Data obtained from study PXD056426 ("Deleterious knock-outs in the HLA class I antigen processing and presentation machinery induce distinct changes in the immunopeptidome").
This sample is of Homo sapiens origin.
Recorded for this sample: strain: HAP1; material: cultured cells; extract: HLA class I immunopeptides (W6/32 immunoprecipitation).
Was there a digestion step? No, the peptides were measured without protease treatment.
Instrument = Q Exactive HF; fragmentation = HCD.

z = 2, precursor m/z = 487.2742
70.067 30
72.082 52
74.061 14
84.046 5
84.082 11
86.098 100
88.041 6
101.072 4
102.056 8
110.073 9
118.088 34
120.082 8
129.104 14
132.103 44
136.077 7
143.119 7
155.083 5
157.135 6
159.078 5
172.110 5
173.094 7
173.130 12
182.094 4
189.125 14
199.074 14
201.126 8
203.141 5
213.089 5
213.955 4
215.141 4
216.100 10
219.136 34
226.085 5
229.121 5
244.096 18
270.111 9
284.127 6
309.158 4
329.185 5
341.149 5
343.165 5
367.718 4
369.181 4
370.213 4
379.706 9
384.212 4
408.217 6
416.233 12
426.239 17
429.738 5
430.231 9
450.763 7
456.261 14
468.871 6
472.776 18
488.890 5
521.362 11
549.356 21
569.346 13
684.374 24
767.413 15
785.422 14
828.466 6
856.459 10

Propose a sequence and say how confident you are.
#1 REGLIDTAV, almost certain, 99%

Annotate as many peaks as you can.
72.082 (immonium V); 74.061 (immonium T); 84.046 (immonium E-18); 86.098 (immonium L/I); 88.041 (immonium D); 102.056 (immonium E); 118.088 (y1); 189.125 (y2); 384.212 (b7-18^2); 456.261 (b4); 569.346 (b5); 684.374 (b6); 767.413 (b7-18); 785.422 (b7); 828.466 (a8); 856.459 (b8)